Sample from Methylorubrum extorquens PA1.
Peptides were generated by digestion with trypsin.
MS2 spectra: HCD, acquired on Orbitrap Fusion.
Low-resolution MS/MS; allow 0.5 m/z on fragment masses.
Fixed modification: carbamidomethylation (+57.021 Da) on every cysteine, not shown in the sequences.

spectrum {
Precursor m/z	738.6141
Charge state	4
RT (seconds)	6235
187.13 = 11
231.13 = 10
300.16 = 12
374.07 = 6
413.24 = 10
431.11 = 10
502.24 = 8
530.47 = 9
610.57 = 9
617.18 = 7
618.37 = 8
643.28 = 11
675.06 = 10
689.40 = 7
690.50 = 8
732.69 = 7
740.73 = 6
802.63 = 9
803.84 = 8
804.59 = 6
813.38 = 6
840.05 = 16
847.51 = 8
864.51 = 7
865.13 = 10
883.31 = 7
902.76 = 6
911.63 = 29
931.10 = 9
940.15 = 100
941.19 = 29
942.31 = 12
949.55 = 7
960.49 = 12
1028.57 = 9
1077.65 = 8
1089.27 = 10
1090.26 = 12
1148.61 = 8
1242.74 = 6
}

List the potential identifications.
{"TESIVMIGEIGGSAEEEAAQFLADEAKR": 0.99}

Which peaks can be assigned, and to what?
374.07	y3
618.37	y5
689.40	y6
949.55	y8
1077.65	y9
1148.61	y10
610.57	y11 2+
675.06	y12 2+
883.31	y16 2+
911.63	y17 2+
940.15	y18 2+
231.13	b2
431.11	b4
960.49	b9
931.10	y18-H2O 2+
300.16	b3-H2O
413.24	b4-H2O
643.28	b6-H2O
813.38	b8-H2O
502.24	a5
802.63	b16 2+ or y7

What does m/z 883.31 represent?
m/z 883.31 is y16 2+: the last 16 residues (SAEEEAAQFLADEAKR), charge 2+.

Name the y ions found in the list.
y3, y5, y6, y8, y9, y10, y11, y12, y16, y17 and y18.

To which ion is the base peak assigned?
Ion y18 2+ is the peak at m/z 940.15: the last 18 residues (GGSAEEEAAQFLADEAKR), charge 2+.